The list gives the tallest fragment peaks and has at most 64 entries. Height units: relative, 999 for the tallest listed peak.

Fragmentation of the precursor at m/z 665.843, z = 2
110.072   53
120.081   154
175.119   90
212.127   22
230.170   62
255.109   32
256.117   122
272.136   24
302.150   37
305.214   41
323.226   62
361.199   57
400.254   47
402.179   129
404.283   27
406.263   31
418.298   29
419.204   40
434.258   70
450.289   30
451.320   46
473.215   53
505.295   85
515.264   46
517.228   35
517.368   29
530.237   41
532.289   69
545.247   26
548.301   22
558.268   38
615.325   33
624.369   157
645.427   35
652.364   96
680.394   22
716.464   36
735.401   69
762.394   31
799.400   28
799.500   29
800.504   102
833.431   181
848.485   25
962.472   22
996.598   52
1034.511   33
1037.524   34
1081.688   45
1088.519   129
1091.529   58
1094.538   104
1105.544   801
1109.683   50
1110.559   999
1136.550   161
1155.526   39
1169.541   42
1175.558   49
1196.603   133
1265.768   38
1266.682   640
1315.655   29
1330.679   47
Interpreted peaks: 175.119 y1 +R; 272.136 y2 +D[Dehydrated]; 419.204 y3 +F; 532.289 y4 +L; 434.258 b1 +[TMTpro]-E; 505.295 b2 +A; 652.364 b3 +F; 799.400 b4 +M[Oxidation]; 255.109 y2-NH3; 402.179 y3-NH3; 515.264 y4-NH3; 615.325 y5-CH4SO; 762.394 y6-CH4SO; 833.431 y7-CH4SO; 735.401 b4-CH4SO; 848.485 b5-CH4SO; 406.263 a1; 624.369 a3; 1330.679 precursor; 120.081 imm. F; 305.214 cleaved tag
Call: [TMTpro]-EAFM[Oxidation]LFD[Dehydrated]R, probability 0.75
Neutral mass: 1329.671 Da

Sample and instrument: Species: Homo sapiens. Enzyme used for proteolysis: trypsin. Instrument = Q Exactive HF-X. Fragments with a clear isotope pattern were recalculated as singly charged ions.